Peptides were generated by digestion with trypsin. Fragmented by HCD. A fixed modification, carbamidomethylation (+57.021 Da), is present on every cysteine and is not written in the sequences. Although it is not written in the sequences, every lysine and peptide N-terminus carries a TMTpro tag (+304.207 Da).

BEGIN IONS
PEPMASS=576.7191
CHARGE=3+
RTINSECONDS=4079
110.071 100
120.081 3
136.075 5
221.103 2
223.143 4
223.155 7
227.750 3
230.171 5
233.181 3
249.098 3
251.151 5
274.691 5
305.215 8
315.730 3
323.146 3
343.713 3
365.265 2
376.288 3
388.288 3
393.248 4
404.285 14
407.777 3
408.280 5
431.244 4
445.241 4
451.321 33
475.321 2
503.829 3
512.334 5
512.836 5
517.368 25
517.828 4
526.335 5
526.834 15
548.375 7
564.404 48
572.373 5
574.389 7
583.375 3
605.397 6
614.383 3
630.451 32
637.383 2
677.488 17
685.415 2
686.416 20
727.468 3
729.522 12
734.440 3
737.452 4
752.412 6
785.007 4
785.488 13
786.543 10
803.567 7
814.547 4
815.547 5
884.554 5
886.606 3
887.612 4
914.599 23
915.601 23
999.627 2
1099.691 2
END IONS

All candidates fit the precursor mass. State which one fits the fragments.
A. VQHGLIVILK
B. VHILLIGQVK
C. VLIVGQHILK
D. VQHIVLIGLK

C; VLIVGQHILK. Per candidate, the matched b and y ions number 5 for A, 2 for B, 13 for C and 3 for D.

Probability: 99%
Peak identities:
m/z 451.321: y1
m/z 564.404: y2
m/z 677.488: y3
m/z 814.547: y4
m/z 407.777: y4 2+
m/z 999.627: y6
m/z 404.285: b1
m/z 517.368: b2
m/z 630.451: b3
m/z 729.522: b4
m/z 786.543: b5
m/z 914.599: b6
m/z 526.335: b7 2+
m/z 376.288: a1
m/z 886.606: a6
m/z 223.155: int. HI-CO
m/z 251.151: int. HI
m/z 323.146: int. GQH
m/z 110.071: imm H
m/z 305.215: tag ion
m/z 915.601: b6 isotope